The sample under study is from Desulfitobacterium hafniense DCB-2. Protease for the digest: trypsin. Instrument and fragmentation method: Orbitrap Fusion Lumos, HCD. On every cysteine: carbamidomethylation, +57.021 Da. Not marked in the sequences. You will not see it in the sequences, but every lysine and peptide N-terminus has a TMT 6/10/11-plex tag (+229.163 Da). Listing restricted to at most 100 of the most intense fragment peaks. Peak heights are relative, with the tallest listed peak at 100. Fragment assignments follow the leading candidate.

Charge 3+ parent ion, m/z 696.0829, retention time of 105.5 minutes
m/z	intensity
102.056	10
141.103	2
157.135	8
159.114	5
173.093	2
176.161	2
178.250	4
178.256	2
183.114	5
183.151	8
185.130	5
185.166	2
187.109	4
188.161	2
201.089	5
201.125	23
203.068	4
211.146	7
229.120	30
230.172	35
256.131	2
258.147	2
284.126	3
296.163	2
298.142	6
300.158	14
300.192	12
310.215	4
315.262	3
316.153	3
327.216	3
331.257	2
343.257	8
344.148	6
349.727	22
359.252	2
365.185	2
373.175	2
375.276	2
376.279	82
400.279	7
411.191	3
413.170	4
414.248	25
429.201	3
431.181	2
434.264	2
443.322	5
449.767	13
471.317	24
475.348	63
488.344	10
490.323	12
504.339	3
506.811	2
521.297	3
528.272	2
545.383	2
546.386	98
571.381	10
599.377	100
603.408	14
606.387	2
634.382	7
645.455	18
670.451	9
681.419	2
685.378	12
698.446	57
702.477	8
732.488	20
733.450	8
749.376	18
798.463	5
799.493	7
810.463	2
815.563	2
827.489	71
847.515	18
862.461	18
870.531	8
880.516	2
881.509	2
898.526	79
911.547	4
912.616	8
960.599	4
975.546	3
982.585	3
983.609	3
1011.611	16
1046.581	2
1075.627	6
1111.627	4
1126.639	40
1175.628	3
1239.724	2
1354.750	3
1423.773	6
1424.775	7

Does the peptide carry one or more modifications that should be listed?
No.

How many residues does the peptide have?
It contains 16 residues.

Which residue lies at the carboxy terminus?
Residue: lysine (K).

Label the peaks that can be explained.
376.279: y1 +K | 475.348: y2 +V | 546.386: y3 +A | 645.455: y4 +V | 732.488: y5 +S | 847.515: y6 +D | 960.599: y7 +L | 1075.627: y8 +D | 343.257: b1 +L | 400.279: b2 +G | 471.317: b3 +A | 599.377: b4 +Q | 698.446: b5 +V | 827.489: b6 +E | 898.526: b7 +A | 1011.611: b8 +I | 1126.639: b9 +D | 1239.724: b10 +L | 1354.750: b11 +D | 359.252: y1-NH3 | 681.419: b5-NH3 | 810.463: b6-NH3 | 880.516: b7-H2O | 1423.773: b12-H2O | 315.262: a1 | 443.322: a3 | 571.381: a4 | 670.451: a5 | 799.493: a6 | 870.531: a7 | 157.135: int. AI-CO | 159.114: int. SV-CO | 173.093: int. EA-CO | 185.130: int. AI | 187.109: int. SV | 201.089: int. EA | 201.125: int. VE-CO | 203.068: int. DS | 229.120: int. VE | 258.147: int. SVA | 298.142: int. LDS-H2O | 300.158: int. VEA | 316.153: int. LDS | 344.148: int. DLD | 373.175: int. DSVA | 429.201: int. EAID | 431.181: int. DLDS | 102.056: imm(E) | 230.172: cleaved tag | 1424.775: b12-H2O 13C

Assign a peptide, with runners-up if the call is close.
LGAQVEAIDLDSVAVK [confident]

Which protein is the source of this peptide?
Ribosomal protein L11 methyltransferase (prmA, B8FUN2), residues 193 to 208.

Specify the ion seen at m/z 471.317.
Ion: b3. m/z: 471.317. Corresponds to the first 3 residues (LGA), charge 1+.